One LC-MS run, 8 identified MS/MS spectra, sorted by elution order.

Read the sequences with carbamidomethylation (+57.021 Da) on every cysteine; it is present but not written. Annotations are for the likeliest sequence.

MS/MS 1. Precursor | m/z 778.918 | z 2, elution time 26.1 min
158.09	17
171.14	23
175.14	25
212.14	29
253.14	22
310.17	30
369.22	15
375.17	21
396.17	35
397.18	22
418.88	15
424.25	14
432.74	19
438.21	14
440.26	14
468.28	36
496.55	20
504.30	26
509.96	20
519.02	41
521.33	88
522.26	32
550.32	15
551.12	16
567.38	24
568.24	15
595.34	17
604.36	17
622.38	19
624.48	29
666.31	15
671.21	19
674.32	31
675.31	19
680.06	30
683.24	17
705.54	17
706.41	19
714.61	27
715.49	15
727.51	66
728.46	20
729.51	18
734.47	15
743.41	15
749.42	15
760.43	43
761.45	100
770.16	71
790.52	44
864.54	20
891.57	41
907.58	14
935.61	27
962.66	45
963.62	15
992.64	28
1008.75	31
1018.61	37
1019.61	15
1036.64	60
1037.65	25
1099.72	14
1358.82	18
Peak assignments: 175.14: y1 +R; 790.52: y6; 891.57: y7 +T; 962.66: y8 +A; 1099.72: y9 +H; 550.32: y9²⁺; 1358.82: y12 +GSD; 680.06: y12²⁺; 595.34: b6; 666.31: b7 +A; 864.54: b9 +TP; 158.09: y1-NH3; 440.26: b5-H2O; 749.42: b8-H2O; 171.14: a2; 567.38: a6; 770.16: p-H2O²⁺; 963.62: y8+i
Peptide: VVGSDHATPNYKLR
Certainty: very strong, 99%

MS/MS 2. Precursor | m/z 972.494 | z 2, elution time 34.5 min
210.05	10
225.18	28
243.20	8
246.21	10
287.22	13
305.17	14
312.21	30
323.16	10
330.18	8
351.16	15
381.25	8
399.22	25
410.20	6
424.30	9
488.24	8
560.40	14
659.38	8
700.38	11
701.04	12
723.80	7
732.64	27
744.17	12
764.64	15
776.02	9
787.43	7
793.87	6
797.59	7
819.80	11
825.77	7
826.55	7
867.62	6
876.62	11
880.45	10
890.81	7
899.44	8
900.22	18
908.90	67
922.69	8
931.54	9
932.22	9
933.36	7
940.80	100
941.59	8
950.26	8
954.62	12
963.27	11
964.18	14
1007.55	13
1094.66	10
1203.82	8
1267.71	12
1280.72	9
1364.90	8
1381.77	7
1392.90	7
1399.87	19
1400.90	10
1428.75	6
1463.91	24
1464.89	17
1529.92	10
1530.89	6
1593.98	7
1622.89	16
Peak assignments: 351.16: y3 +GM[Oxidation]K; 488.24: y4 +H; 826.55: y7 +PQL; 764.64: y13²⁺; 243.20: b2 +[Acetyl]-SL; 330.18: b3 +S; 1593.98: b14; 225.18: b2-H2O; 312.21: b3-H2O; 399.22: b4-H2O; 787.43: a8; 1428.75: a13; 963.27: p-H2O²⁺
Peptide: [Acetyl]-SLSSPVTTM[Oxidation]RPQLHGM[Oxidation]K
Certainty: very strong, 99%

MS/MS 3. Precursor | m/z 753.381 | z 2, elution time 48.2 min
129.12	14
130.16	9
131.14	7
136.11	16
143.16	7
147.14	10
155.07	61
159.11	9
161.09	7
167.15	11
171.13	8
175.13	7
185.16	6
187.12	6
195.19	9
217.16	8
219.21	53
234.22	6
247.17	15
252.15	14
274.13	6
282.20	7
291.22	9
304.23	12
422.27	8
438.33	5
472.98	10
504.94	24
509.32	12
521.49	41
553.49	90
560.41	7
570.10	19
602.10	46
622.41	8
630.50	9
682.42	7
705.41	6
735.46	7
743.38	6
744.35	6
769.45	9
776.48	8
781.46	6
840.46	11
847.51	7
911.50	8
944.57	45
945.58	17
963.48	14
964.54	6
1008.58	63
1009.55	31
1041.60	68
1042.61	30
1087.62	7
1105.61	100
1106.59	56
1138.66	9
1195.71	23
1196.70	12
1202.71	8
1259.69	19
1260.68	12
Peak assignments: 147.14: y1 +K; 234.22: y2 +S; 291.22: y3 +G; 422.27: y4 +M; 509.32: y5 +S; 622.41: y6 +L; 769.45: y7 +M[Oxidation]; 840.46: y8 +A; 911.50: y9 +A; 1008.58: y10 +P; 504.94: y10²⁺; 1105.61: y11 +P; 553.49: y11²⁺; 1202.71: y12 +P; 602.10: y12²⁺; 1259.69: y13 +G; 630.50: y13²⁺; 247.17: b2 +FV; 304.23: b3 +G; 129.12: y1-H2O; 217.16: y2-NH3; 274.13: y3-NH3; 1087.62: y11-H2O; 219.21: a2; 1009.55: y10+i; 1106.59: y11+i; 1260.68: y13+i
Peptide: FVGPPPAAM[Oxidation]LSMGSK
Certainty: very strong, 98%

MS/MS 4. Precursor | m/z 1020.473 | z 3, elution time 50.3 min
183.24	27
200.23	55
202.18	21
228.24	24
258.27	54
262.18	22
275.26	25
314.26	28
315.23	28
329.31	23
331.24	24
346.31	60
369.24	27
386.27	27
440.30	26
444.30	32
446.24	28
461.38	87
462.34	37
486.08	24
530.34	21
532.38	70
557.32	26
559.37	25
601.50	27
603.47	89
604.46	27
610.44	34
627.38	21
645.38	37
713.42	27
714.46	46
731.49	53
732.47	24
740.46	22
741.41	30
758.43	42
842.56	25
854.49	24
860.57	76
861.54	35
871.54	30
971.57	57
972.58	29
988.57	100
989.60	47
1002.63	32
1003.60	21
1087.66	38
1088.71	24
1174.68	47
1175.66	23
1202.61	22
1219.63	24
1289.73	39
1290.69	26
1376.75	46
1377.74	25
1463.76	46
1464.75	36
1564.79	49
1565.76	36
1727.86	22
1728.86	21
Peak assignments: 275.26: y2 +QK; 346.31: y3 +A; 461.38: y4 +D; 532.38: y5 +A; 603.47: y6 +A; 731.49: y7 +Q; 860.57: y8 +E; 988.57: y9 +Q; 1087.66: y10 +V; 1174.68: y11 +S; 1289.73: y12 +D; 1376.75: y13 +S; 1463.76: y14 +S; 1564.79: y15 +T; 1727.86: y16 +Y; 200.23: b2 +AQ; 314.26: b3 +N; 530.34: b5 +SE; 645.38: b6 +D; 758.43: b7 +I; 871.54: b8 +L; 1219.63: b11 +M[Oxidation]NS; 258.27: y2-NH3; 329.31: y3-NH3; 444.30: y4-NH3; 713.42: y7-H2O; 714.46: y7-NH3; 971.57: y9-NH3; 183.24: b2-NH3; 627.38: b6-H2O; 740.46: b7-H2O; 741.41: b7-NH3; 854.49: b8-NH3; 1202.61: b11-NH3; 842.56: b15²⁺ or y8-H2O; 462.34: y4+i; 604.46: y6+i; 861.54: y8+i; 972.58: y9-NH3+i; 989.60: y9+i; 1088.71: y10+i; 1175.66: y11+i; 1290.69: y12+i; 1377.74: y13+i; 1464.75: y14+i; 1565.76: y15+i; 1728.86: y16+i
Peptide: AQNSEDILM[Oxidation]NSLYTSSDSVQEQAADAQK
Certainty: very strong, 99%

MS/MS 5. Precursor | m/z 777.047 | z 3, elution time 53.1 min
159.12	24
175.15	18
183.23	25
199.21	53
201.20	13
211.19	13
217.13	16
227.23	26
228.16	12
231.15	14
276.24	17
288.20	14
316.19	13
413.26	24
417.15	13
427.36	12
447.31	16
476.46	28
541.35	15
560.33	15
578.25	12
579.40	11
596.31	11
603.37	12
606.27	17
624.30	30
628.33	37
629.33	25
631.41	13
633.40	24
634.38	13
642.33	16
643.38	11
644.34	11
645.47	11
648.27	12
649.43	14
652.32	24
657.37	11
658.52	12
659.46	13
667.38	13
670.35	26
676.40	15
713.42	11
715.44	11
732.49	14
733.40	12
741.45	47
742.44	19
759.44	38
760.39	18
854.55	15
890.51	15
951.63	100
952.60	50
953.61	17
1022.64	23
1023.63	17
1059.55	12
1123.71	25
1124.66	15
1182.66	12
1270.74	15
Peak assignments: 276.24: y2 +EK; 413.26: y3 +H; 541.35: y5 +GA; 628.33: y6 +S; 741.45: y7 +L; 854.55: y8 +I; 951.63: y9 +P; 476.46: y9²⁺; 1022.64: y10 +A; 1123.71: y11 +T; 1270.74: y12 +F; 606.27: y17³⁺; 227.23: b2 +LL; 1059.55: b10; 645.47: b12-H2O²⁺; 199.21: a2; 742.44: y7+i; 952.60: y9+i; 1023.63: y10+i; 1124.66: y11+i
Peptide: LLSEAEDDDAFTAPILSGAHEK
Certainty: very strong, 99%

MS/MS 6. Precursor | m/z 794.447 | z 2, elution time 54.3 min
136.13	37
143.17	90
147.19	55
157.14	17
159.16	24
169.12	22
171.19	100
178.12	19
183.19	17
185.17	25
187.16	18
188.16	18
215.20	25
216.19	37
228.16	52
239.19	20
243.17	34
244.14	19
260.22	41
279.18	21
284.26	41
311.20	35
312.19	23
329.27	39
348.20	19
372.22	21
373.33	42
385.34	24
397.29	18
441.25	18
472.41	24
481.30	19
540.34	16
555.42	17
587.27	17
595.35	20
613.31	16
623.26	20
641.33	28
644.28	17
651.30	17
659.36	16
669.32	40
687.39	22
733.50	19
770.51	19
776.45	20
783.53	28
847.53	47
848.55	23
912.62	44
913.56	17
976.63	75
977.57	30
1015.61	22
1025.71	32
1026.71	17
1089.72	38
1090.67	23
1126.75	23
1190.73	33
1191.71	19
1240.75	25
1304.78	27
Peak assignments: 147.19: y1 +K; 260.22: y2 +L; 373.33: y3 +L; 472.41: y4 +V; 733.50: y6 +NM[Oxidation]; 847.53: y7 +N; 976.63: y8 +E; 1089.72: y9 +L; 1190.73: y10 +T; 1304.78: y11 +N; 171.19: b2 +AV; 284.26: b3 +L; 481.30: b5-H2O; 595.35: b6-NH3; 143.17: a2; 848.55: y7+i; 977.57: y8+i; 1090.67: y9+i; 1191.71: y10+i
Peptide: AVLNTLENNM[Oxidation]VLLK
Certainty: very strong, 99%

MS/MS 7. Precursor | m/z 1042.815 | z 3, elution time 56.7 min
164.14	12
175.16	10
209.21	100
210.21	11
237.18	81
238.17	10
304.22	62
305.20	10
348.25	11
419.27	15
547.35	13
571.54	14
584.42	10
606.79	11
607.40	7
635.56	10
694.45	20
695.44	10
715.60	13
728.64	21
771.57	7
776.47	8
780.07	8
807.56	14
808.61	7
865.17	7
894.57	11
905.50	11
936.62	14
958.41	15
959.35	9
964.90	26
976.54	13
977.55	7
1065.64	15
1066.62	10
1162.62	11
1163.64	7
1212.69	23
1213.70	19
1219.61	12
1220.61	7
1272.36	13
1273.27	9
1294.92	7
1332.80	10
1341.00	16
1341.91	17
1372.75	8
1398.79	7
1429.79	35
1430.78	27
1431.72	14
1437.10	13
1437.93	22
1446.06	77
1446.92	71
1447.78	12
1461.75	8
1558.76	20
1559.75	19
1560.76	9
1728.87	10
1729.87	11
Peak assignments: 175.16: y1 +R; 304.22: y2 +E; 419.27: y3 +D; 547.35: y4 +K; 694.45: y5 +F; 807.56: y6 +L; 936.62: y7 +E; 1065.64: y8 +E; 1372.75: y10 +CF; 1429.79: y11 +G; 715.60: y11²⁺; 1558.76: y12 +E; 780.07: y12²⁺; 1728.87: y14 +GL; 865.17: y14²⁺; 1272.36: y22²⁺; 1341.00: y23²⁺ +H; 1446.06: y25²⁺ +PL; 237.18: b2 +HV; 584.42: b5 +PLH; 571.54: b10²⁺; 635.56: b12²⁺ +AG; 1398.79: b13 +E; 728.64: b14²⁺ +G; 209.21: a2; 606.79: b11²⁺ or y9²⁺; 1212.69: y9 or b11; 695.44: y5+i; 808.61: y6+i; 1066.62: y8+i; 1430.78: y11+i; 1559.75: y12+i; 1729.87: y14+i
Peptide: HVPLHGEQNEAGEGLEGCFEELFKDER
Certainty: very strong, 99%

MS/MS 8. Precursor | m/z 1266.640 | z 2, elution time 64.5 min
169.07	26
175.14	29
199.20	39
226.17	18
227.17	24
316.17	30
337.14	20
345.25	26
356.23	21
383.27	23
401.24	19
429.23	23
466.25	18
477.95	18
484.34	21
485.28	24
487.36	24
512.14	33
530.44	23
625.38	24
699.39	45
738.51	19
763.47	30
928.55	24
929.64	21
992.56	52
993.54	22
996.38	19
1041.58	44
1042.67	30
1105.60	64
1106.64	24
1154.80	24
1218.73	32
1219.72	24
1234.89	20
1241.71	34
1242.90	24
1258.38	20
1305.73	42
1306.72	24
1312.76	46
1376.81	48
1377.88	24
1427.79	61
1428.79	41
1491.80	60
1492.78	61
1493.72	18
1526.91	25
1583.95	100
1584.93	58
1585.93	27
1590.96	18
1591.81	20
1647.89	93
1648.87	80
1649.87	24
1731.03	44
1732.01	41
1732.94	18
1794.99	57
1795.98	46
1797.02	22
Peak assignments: 175.14: y1 +R; 345.25: y3 +AV; 487.36: y5 +AA; 763.47: y7 +M[Oxidation]E; 992.56: y9 +ND; 1105.60: y10 +I; 1218.73: y11 +I; 1305.73: y12 +S; 1376.81: y13 +A; 1491.80: y14 +D; 1590.96: y15 +V; 1647.89: y16 +G; 1794.99: y17 +F; 996.38: y19²⁺ +PV; 227.17: b2 +II; 356.23: b3 +E; 485.28: b4 +E; 738.51: b7 +GPV; 1041.58: b10 +FGV; 1427.79: b14; 199.20: a2; 993.54: y9+i; 1042.67: b10+i; 1106.64: y10+i; 1219.72: y11+i; 1306.72: y12+i; 1377.88: y13+i; 1428.79: b14+i; 1492.78: y14+i; 1591.81: y15+i; 1648.87: y16+i; 1795.98: y17+i
Peptide: IIEEGPVFGVDASIINDM[Oxidation]EAAAVR
Certainty: very strong, 99%

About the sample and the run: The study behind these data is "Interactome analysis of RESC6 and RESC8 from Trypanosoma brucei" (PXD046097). organism=Trypanosoma brucei. Conditions of this sample: strain: procyclic form 29-13; material: mitochondrial extract; extract: streptavidin pulldown of biotinylated proteins; genotype: parental (no TurboID). Digestion enzyme: trypsin. Spectra from Orbitrap Fusion Lumos, fragmentation method HCD. MS2 resolution: low (0.5 m/z tolerance).